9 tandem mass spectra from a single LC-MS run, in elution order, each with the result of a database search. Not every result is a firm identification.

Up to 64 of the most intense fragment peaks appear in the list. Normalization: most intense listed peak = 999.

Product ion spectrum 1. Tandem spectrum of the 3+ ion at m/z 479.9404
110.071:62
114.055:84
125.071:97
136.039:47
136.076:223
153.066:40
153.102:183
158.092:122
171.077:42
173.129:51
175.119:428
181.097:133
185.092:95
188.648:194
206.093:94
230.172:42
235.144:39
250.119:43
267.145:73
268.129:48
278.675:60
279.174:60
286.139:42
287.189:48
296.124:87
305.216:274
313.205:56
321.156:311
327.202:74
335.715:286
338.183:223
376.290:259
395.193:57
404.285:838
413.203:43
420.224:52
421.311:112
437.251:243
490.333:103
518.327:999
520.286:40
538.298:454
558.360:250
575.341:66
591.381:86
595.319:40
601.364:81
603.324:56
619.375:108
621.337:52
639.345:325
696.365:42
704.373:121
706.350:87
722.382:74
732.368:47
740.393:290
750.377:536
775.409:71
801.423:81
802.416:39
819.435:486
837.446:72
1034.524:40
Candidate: [TMTpro]-VNTPT[Dehydrated]TTVYR
Estimated confidence: 60%
Alternatives: [TMTpro]-VNTPTT[Dehydrated]TVYR, 25%; none of these, 15%
The peaks do not settle the modification site.
Peak assignments for the leading candidate:
m/z 518.327: b2
m/z 404.285: b1
m/z 819.435: y7
m/z 538.298: y4
m/z 175.119: y1
m/z 639.345: y5
m/z 321.156: y2-NH3
m/z 305.216: intact tag
m/z 376.290: a1
m/z 437.251: y3
m/z 136.076: immonium Y
m/z 338.183: y2
m/z 153.102: int(PT[Dehydrated]-CO)
m/z 181.097: int(PT[Dehydrated])
m/z 158.092: y1-NH3
m/z 704.373: y6-H2O
m/z 619.375: b3
m/z 490.333: a2
m/z 185.092: int(T[Dehydrated]T)
m/z 591.381: a3
m/z 801.423: y7-H2O
m/z 601.364: b3-H2O
m/z 722.382: y6
m/z 420.224: y3-NH3
m/z 621.337: y5-H2O
m/z 268.129: int(T[Dehydrated]TT-H2O)
m/z 286.139: int(T[Dehydrated]TT)
m/z 1034.524: y9
m/z 520.286: y4-H2O
m/z 802.416: y7-NH3

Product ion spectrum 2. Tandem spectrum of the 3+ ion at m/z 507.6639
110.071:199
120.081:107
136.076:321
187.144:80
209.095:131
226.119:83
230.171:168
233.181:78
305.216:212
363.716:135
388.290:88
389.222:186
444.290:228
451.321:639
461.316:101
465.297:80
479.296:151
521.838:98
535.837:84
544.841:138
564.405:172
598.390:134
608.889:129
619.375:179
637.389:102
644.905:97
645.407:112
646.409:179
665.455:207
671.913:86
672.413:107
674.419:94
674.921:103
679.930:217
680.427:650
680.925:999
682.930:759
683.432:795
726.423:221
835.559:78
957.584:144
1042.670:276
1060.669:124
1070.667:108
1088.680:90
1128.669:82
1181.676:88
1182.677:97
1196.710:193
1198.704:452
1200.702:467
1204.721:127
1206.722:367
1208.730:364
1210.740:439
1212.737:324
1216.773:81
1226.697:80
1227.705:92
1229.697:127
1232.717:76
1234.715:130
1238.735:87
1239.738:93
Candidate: [TMTpro]-RPQGLTIK[TMTpro]
Estimated confidence: 98%
Elemental formula: C56[13C]14H123N15[15N]4O17
Precursor error: +0.2 ppm
Share of listed intensity explained: 21%
Order not shown by the fragments: P2-Q3, G4-L5
Peak assignments:
m/z 451.321: y1
m/z 1042.670: y7-H2O
m/z 726.423: b4-NH3
m/z 305.216: intact tag
m/z 665.455: y3
m/z 564.405: y2
m/z 479.296: b6(2+)
m/z 957.584: b6
m/z 363.716: b4-NH3(2+)
m/z 1060.669: y7
m/z 1070.667: b7
m/z 461.316: b1
m/z 521.838: y7-H2O(2+)
m/z 535.837: b7(2+)
m/z 835.559: y5

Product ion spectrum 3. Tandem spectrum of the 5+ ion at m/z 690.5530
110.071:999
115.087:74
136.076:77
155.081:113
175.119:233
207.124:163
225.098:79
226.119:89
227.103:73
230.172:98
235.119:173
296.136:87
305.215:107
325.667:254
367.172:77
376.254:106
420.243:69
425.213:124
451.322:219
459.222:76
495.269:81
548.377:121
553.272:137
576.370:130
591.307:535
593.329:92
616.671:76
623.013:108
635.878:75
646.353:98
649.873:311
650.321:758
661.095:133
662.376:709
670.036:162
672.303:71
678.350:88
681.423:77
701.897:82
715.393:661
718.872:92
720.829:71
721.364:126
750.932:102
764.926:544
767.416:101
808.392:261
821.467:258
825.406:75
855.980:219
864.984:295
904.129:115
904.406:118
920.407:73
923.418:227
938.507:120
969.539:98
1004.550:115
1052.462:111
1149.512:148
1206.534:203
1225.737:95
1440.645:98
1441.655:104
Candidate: [TMTpro]-MYPHRPVLMVISHAAPHGPEDSAPQYSR with an M+1 precursor
Estimated confidence: 99%
Elemental formula: C147[13C]7H236N42[15N]2O42S2
Share of listed intensity explained: 67%
Order not shown by the fragments: M1-R5, P6-V7, H13-A14, Y26-S27
Peak assignments:
m/z 110.071: immonium H
m/z 650.321: y5
m/z 715.393: b9(2+)
m/z 764.926: b10(2+)
m/z 649.873: b8(2+)
m/z 864.984: b12(2+)
m/z 808.392: y7
m/z 821.467: b11(2+)
m/z 325.667: y5(2+)
m/z 175.119: y1
m/z 923.418: y8
m/z 855.980: b12-H2O(2+)
m/z 1206.534: y11
m/z 235.119: int(PH)
m/z 207.124: int(PH-CO)
m/z 670.036: b15(3+)
m/z 1149.512: y10
m/z 553.272: y4
m/z 721.364: y6
m/z 425.213: y3
m/z 1004.550: b15(2+)
m/z 155.081: int(GP)
m/z 1052.462: y9
m/z 305.215: intact tag
m/z 1441.655: y13 13C
m/z 1440.645: y13
m/z 646.353: b14(3+)
m/z 593.329: b7(2+)
m/z 226.119: int(PQ)
m/z 296.136: int(SHA)
m/z 495.269: b5(2+)
m/z 225.098: int(SH)
m/z 367.172: int(SHAA)
m/z 136.076: immonium Y
m/z 227.103: int(PE)
m/z 720.829: y13(2+)
m/z 672.303: y12(2+)

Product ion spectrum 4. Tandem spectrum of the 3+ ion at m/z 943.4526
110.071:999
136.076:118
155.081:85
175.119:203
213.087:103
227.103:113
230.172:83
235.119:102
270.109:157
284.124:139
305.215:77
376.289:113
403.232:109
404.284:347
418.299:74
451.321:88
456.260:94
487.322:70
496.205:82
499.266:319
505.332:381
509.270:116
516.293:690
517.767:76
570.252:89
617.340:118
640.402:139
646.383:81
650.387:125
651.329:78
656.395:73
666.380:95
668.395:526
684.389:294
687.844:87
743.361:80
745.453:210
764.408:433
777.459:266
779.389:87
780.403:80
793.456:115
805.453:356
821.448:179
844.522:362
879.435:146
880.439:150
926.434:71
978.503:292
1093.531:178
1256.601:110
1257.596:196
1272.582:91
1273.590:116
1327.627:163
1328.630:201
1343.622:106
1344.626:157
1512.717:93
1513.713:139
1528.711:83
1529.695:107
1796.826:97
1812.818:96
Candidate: unknown

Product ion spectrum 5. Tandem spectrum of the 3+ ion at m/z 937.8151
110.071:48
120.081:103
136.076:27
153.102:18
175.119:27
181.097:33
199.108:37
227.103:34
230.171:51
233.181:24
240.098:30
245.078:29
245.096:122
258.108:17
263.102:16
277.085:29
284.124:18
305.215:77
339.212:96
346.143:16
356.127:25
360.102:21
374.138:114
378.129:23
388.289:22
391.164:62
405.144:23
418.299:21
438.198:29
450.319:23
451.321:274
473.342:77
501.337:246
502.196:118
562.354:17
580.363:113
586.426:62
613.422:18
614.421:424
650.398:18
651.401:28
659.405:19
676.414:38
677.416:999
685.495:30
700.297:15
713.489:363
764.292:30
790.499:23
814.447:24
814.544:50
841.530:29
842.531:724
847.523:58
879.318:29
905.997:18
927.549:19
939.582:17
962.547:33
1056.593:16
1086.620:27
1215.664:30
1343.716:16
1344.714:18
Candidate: [TMTpro]-PVIVEPM[Oxidation]EQFDDEDGLPEK[TMTpro]
Estimated confidence: 99%
Elemental formula: C112[13C]14H197N23[15N]4O42S
Precursor error: +1.9 ppm
Share of listed intensity explained: 87%
Order not shown by the fragments: P1-V2, F10-E13
Peak assignments:
m/z 677.416: y3
m/z 842.531: b5
m/z 614.421: b3
m/z 713.489: b4
m/z 451.321: y1
m/z 501.337: b2
m/z 245.096: int(PM[Oxidation])
m/z 502.196: int(PM[Oxidation]EQ)
m/z 374.138: int(EPM[Oxidation])
m/z 580.363: y2
m/z 120.081: immonium F
m/z 339.212: y3(2+)
m/z 473.342: a2
m/z 305.215: intact tag
m/z 391.164: int(QFD)
m/z 586.426: a3
m/z 847.523: y5
m/z 199.108: int(EP-CO)
m/z 227.103: int(EP)
m/z 962.547: y6
m/z 240.098: int(EQ-H2O)
m/z 685.495: a4
m/z 1215.664: b8
m/z 764.292: int(PM[Oxidation]EQFD)
m/z 245.078: int(DE)
m/z 277.085: int(M[Oxidation]E)
m/z 1086.620: b7
m/z 356.127: int(EPM[Oxidation]-H2O)
m/z 405.144: int(M[Oxidation]EQ)
m/z 790.499: y4
m/z 378.129: int(FDD)
m/z 360.102: int(DDE)
m/z 659.405: y3-H2O
m/z 1344.714: b9 13C
m/z 258.108: int(EQ)
m/z 939.582: b6
m/z 562.354: y2-H2O
m/z 1343.716: b9
m/z 263.102: int(FD)

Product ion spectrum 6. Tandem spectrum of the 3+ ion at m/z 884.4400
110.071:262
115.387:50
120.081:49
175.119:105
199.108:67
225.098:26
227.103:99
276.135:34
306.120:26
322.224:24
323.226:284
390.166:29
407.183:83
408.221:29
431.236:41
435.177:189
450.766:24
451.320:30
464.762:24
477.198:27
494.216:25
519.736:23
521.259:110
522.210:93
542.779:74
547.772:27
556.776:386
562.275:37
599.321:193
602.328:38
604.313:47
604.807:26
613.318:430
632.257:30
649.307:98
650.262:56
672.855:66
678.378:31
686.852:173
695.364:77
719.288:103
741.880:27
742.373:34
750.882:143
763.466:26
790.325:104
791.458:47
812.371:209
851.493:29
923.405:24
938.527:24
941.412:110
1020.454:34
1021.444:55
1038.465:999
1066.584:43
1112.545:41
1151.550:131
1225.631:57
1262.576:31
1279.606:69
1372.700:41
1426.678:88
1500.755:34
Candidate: [TMTpro]-Q[Ammonia-loss]WHSQSALFQIPEYSMGQAR
Estimated confidence: 55%
Alternatives: [TMTpro]-QWHSQ[Ammonia-loss]SALFQIPEYSMGQAR, 15%; none of these, 30%
The peaks do not settle the modification site.
Peak assignments for the leading candidate:
m/z 1038.465: y9
m/z 613.318: b8(2+)
m/z 556.776: b7(2+)
m/z 110.071: immonium H
m/z 812.371: y7
m/z 686.852: b9(2+)
m/z 750.882: b10(2+)
m/z 1151.550: y10
m/z 941.412: y8
m/z 521.259: b6(2+)
m/z 175.119: y1
m/z 227.103: int(PE)
m/z 649.307: y6
m/z 1426.678: y12
m/z 1279.606: y11
m/z 199.108: int(PE-CO)
m/z 1225.631: b8
m/z 1021.444: y9-NH3
m/z 120.081: immonium F
m/z 604.313: b8-H2O(2+)
m/z 1112.545: b7
m/z 1372.700: b9
m/z 431.236: y4
m/z 602.328: b2
m/z 562.275: y5
m/z 276.135: int(FQ)
m/z 1500.755: b10
m/z 1020.454: y9-H2O
m/z 742.373: b10-NH3(2+)
m/z 1262.576: y11-NH3
m/z 390.166: int(PEY)
m/z 477.198: int(PEYS)
m/z 741.880: b10-H2O(2+)
m/z 547.772: b7-H2O(2+)
m/z 225.098: int(HS)
m/z 604.807: b8-NH3(2+)
m/z 923.405: y8-H2O
m/z 519.736: y9(2+)

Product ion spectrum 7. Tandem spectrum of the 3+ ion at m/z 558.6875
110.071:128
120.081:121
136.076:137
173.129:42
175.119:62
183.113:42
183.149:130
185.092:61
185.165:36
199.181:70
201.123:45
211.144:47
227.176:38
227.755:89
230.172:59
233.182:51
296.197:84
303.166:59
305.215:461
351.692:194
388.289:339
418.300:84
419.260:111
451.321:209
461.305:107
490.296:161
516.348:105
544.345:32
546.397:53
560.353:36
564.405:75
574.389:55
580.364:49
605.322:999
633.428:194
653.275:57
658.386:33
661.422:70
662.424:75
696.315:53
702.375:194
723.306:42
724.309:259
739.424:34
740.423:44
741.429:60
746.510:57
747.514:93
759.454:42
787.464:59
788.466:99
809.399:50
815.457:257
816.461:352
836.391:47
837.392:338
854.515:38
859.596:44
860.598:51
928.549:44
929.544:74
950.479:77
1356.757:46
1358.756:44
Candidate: [TMTpro]-NADPILIS[Dehydrated]LK[TMTpro]
Estimated confidence: 90%
Elemental formula: C65[13C]14H134N14[15N]4O20
Precursor error: +2.0 ppm
Share of listed intensity explained: 41%
Order not shown by the fragments: none
Peak assignments:
m/z 605.322: b3
m/z 305.215: intact tag
m/z 815.457: b5
m/z 451.321: y1
m/z 633.428: y3
m/z 702.375: b4
m/z 490.296: b2
m/z 419.260: b1
m/z 296.197: int(LIS[Dehydrated])
m/z 564.405: y2
m/z 787.464: a5
m/z 746.510: y4
m/z 546.397: y2-H2O
m/z 928.549: b6
m/z 859.596: y5

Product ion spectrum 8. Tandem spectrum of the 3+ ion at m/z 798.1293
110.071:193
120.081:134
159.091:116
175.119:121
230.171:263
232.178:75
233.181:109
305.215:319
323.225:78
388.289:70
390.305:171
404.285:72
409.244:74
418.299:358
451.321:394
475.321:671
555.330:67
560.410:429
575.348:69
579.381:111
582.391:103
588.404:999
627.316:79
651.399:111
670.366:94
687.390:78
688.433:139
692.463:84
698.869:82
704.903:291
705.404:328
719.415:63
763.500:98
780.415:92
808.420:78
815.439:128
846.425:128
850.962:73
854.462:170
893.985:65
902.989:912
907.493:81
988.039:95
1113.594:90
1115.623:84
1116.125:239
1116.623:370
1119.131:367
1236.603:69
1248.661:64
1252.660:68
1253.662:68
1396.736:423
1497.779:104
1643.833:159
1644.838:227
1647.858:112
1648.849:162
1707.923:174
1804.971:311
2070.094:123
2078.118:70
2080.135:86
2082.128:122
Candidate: [TMTpro]-LGLPPLTPEQQEALQK[TMTpro] + a sodium ion in place of a proton (+21.982 Da) (site open)
Estimated confidence: 90%
Peak assignments:
m/z 588.404: b3
m/z 902.989: y13(2+)
m/z 475.321: b2
m/z 560.410: a3
m/z 1396.736: y9
m/z 451.321: y1
m/z 418.299: b1
m/z 305.215: intact tag
m/z 1804.971: y13
m/z 1707.923: y12
m/z 390.305: a1
m/z 854.462: y12(2+)
m/z 579.381: y2
m/z 1497.779: y10
m/z 763.500: y4
m/z 988.039: y15(2+)
m/z 692.463: y3
m/z 698.869: y9(2+)
m/z 409.244: int(PPLT)
m/z 893.985: y13-H2O(2+)

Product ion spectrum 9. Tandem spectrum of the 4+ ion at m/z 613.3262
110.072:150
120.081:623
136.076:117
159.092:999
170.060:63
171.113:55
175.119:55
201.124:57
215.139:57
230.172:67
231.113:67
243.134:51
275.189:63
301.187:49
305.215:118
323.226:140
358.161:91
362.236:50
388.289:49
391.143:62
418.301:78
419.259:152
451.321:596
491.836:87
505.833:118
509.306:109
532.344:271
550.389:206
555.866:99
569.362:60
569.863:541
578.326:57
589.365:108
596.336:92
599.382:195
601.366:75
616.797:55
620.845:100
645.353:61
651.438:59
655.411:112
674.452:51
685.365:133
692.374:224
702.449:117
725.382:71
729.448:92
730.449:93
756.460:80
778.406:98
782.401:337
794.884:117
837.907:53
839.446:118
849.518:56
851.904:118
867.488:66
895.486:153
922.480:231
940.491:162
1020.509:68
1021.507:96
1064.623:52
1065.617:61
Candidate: [TMTpro]-GFSEGLWEIENNPTVK[TMTpro], carrying a sodium ion in place of a proton (+21.982 Da) at an undetermined site
Estimated confidence: 90%
Peak assignments:
m/z 159.092: immonium W
m/z 120.081: immonium F
m/z 451.321: y1
m/z 782.401: b5
m/z 550.389: y2
m/z 895.486: b6
m/z 685.365: y9(2+)
m/z 305.215: intact tag
m/z 509.306: b2
m/z 620.845: y8(2+)
m/z 778.406: y10(2+)
m/z 596.336: b3
m/z 725.382: b4
m/z 867.488: a6
m/z 651.438: y3
m/z 578.326: b3-H2O
m/z 215.139: int(EI-CO)
m/z 201.124: int(TV)
m/z 171.113: int(GL)
m/z 243.134: int(EI)
m/z 362.236: b1

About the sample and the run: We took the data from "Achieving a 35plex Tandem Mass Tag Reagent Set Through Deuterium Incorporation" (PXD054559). Origin (species): Homo sapiens. The study extends TMTpro isobaric tagging to a 35-plex set by adding deuterium-containing reporter variants, normalising non-deuterated and deuterated channels as separate sub-plexes joined by a bridge channel. The approach was applied to compare protein expression between human cell lines and to a cysteine chemoproteomics experiment for compounds binding Pin1 cysteine-113. Recorded for this sample: material: cells. The sample was digested using trypsin. Peptides were fragmented with HCD.